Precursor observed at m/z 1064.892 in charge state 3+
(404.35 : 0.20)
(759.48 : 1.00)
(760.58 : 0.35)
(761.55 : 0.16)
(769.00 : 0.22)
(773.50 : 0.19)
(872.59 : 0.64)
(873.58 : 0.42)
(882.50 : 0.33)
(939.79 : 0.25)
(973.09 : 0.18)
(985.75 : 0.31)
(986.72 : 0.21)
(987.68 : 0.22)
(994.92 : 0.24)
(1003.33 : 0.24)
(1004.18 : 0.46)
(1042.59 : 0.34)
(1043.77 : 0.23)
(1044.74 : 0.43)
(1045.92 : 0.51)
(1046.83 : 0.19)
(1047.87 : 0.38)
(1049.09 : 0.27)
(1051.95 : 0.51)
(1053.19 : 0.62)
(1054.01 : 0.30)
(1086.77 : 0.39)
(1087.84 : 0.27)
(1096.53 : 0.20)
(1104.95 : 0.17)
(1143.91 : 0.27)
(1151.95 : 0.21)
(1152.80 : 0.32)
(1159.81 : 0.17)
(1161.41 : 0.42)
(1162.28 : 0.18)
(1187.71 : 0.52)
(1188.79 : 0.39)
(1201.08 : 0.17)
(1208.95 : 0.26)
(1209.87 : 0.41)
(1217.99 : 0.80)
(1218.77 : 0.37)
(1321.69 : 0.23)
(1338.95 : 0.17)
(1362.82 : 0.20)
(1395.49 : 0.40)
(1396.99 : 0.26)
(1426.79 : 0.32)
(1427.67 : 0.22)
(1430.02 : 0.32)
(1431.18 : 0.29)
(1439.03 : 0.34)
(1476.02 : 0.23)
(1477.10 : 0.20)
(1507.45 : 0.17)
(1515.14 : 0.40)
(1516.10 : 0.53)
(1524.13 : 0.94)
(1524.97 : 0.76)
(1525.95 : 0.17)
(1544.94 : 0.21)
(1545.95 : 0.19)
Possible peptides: {"NQVYQDKPFTVNTLDNQTTLLNQLSGLK": "very strong"}
Calculated monoisotopic mass: 3191.6463 Da
Matched intensity: 46%
Backbone bonds with an ion: 13 of 27
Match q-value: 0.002
Residues the ladder does not order: N1-Q2, V3-L14, N22-Q23, G26-L27
Interpreted peaks: y4 404.35; y7 759.48; y7 M+1 760.58; y8 872.59; y8 M+1 873.58; b15^2 882.50; b16^2 939.79; y9 985.75; b17^2 1003.33; y10 1086.77; y10 M+1 1087.84; b19^2 1104.95; b20^2 1161.41; y11 1187.71; y11 M+1 1188.79; b21^2 1217.99; b23^2 1338.95; b24^2 1395.49; y13 1430.02; y13 M+1 1431.18; b25^2 1439.03; y26^2 1476.02; b27^2 1524.13; y14 1544.94; y14 M+1 1545.95

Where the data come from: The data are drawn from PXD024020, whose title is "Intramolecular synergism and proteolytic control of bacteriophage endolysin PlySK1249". Organisms in this study: Streptococcus agalactiae FSL S3-026 and Streptococcus dysgalactiae subsp. equisimilis SK1249. The sample was digested using trypsin. Fragments were measured at unit resolution, so match them within 0.5 m/z.